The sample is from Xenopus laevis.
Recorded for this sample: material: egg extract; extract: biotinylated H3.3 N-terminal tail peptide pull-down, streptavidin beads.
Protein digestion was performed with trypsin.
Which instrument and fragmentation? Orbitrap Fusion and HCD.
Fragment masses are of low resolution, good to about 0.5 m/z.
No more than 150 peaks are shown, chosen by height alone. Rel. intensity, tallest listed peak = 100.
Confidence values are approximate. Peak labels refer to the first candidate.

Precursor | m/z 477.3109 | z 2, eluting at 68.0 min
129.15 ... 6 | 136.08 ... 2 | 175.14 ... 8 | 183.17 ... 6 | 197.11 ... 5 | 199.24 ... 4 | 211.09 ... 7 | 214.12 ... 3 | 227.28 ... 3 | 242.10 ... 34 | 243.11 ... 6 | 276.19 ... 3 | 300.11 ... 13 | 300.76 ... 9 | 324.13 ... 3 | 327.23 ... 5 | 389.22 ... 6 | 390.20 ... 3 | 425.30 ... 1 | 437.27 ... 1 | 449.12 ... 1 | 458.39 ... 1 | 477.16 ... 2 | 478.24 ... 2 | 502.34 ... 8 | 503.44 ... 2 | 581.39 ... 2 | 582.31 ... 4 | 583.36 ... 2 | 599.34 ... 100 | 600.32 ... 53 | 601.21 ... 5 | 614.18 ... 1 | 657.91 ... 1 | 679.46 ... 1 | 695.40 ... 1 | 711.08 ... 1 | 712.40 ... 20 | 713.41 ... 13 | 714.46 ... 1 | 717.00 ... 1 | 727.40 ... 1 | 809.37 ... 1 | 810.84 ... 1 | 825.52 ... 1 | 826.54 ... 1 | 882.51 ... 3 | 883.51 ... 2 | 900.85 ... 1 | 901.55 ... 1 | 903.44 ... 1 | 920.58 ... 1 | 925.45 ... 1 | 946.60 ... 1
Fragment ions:
* 175.14 = y(1) +R
* 276.19 = y(2) +T
* 389.22 = y(3) +L
* 502.34 = y(4) +L
* 599.34 = y(5) +P
* 300.11 = y(5)(2+)
* 712.40 = y(6) +L
* 882.51 = y(8) +GI
* 129.15 = b(2) +AG
* 242.10 = b(3) +I
* 582.31 = y(5)-NH3
* 214.12 = a(3)
* 327.23 = a(4)
* 503.44 = y(4) M+1
* 583.36 = y(5)-NH3 M+1
* 883.51 = y(8) M+1
ID: AGILPLLTR - near certain, 99%
Calculated monoisotopic mass: 952.6070 Da
Backbone bonds with an ion: 8 of 8
Protein match: Armadillo repeat-containing protein 6 isoform X1 (armc6.L, A0A1L8HXI3)
Observed mass: 952.607 Da
Order not shown by the fragments: none